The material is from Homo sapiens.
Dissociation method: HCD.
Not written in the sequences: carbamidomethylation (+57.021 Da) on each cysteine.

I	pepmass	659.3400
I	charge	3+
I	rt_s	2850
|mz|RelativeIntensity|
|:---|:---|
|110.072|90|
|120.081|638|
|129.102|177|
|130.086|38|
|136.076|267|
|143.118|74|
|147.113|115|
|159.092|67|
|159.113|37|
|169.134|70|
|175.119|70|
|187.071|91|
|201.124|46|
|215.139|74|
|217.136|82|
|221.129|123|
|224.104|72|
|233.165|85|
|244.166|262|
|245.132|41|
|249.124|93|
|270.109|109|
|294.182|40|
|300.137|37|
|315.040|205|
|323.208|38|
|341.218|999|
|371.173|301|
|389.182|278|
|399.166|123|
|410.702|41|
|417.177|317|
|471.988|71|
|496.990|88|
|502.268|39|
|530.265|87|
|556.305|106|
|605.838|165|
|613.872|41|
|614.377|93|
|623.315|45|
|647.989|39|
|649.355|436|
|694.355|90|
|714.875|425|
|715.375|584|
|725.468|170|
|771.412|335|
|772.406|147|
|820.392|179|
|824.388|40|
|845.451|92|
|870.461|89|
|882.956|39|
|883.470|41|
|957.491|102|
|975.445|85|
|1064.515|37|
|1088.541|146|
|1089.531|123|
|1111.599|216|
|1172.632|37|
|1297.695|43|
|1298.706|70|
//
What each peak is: y3 341.218 | imm. F 120.081 | y13^2 M+1 715.375 | y12^2 649.355 | y13^2 714.875 | y14^2 771.412 | b4-H2O 417.177 | y2 244.166 | y10 1111.599 | y1-H2O 129.102 | y11^2 605.838 | TF-CO internal 221.129 | y1 147.113 | b3-H2O 270.109 | y10^2 556.305 | TF internal 249.124 | b2 187.071 | b5-H2O 530.265 | LM-CO internal 217.136 | y12 1297.695 | LM internal 245.132 | y1-NH3 130.086 | y3-H2O 323.208
Putative IDs:
1. EGTFLMSVGDEKDILPPK (confidence 99%)
Modifications: none; Mass error: +0.5 ppm; Matched intensity: 59%; Protein: DENN domain-containing protein 2D (DENND2D, Q9H6A0); Taxon: Homo sapiens; Neutral mass: 1974.998 Da